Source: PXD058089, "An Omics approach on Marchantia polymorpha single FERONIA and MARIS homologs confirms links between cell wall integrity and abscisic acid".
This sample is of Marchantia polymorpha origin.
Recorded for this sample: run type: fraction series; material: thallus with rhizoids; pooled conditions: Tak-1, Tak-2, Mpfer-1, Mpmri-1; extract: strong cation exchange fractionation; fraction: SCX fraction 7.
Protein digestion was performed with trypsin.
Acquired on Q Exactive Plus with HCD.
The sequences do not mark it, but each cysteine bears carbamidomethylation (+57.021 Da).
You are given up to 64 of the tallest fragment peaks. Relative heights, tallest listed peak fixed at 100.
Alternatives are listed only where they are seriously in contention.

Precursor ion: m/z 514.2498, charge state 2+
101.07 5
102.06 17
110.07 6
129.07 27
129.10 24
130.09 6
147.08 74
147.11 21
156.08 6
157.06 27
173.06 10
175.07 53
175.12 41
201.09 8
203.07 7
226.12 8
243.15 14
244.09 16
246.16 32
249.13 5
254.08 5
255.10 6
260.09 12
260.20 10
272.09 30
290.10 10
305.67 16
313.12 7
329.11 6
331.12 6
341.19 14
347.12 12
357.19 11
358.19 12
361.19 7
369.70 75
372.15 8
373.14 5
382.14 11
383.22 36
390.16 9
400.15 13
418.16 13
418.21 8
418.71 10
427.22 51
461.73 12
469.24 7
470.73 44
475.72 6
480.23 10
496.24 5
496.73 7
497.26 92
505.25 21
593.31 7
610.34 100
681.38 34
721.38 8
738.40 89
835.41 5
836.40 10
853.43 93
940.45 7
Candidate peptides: {"SSDGALNHAR": "99%"}
Modifications: none | Theoretical neutral mass: 1026.4843 Da | Precursor mass error: +0.8 ppm | Explained intensity: 85% | Bonds covered: 9 of 9 | Observed mass: 1026.485 Da | Stretches of unproven order: none
Ions assigned:
int. GA-CO: 101.07
Imm-H: 110.07
int. GA: 129.07
a2: 147.08
b2-H2O: 157.06
int. DG: 173.06
b2: 175.07
y1: 175.12
int. SD: 203.07
int. DGA: 244.09
y2: 246.16
int. SDG: 260.09
b3-H2O: 272.09
b3: 290.10
y5++: 305.67
b4-H2O: 329.11
int. SDGA: 331.12
y6++: 341.19
b4: 347.12
y7-NH3++: 361.19
y7++: 369.70
y3: 383.22
a5: 390.16
b5-H2O: 400.15
b5: 418.16
y8-H2O++: 418.21
y8-NH3++: 418.71
y8++: 427.22
y9-H2O++: 461.73
y9++: 470.73
y4-NH3: 480.23
y4: 497.26
precursor-H2O++: 505.25
y5-NH3: 593.31
y5: 610.34
y6: 681.38
y7-NH3: 721.38
y7: 738.40
y8-H2O: 835.41
y8-NH3: 836.40
y8: 853.43
y9: 940.45